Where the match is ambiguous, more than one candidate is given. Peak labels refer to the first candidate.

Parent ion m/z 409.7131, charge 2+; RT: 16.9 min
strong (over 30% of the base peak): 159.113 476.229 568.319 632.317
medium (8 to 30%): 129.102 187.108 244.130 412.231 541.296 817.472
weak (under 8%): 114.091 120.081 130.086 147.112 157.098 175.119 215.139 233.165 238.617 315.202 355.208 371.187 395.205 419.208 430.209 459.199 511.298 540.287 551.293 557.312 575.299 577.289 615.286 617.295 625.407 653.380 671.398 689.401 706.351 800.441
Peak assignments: 175.119 y1 +R; 419.208 y3 +PM(ox); 476.229 y4 +G; 238.617 y4++; 575.299 y5 +V; 632.317 y6 +G; 187.108 b2 +SV; 244.130 b3 +G; 355.208 y3-CH4SO; 412.231 y4-CH4SO; 459.199 y4-NH3; 511.298 y5-CH4SO; 568.319 y6-CH4SO; 159.113 a2; 129.102 internal VG-CO; 157.098 internal VG
Assignment: SVGVGPM(ox)R
Conf.: firm
Alternative assignments: none
Error: +0.0 ppm | Explained intensity: 81% | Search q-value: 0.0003 | Organism: Drosophila melanogaster | Observed mass: 817.412 Da | Order not fixed by the main ion series: S1-V2, P6-M7

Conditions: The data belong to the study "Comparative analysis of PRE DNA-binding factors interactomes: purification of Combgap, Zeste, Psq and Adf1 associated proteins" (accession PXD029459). Origin (species): Drosophila melanogaster. Experimental condition: strain: S2 cells; material: nuclear extract; extract: immunoprecipitation eluate. Digestion of the proteins employed trypsin. The mass spectrometer used for acquisition was Orbitrap Fusion Lumos.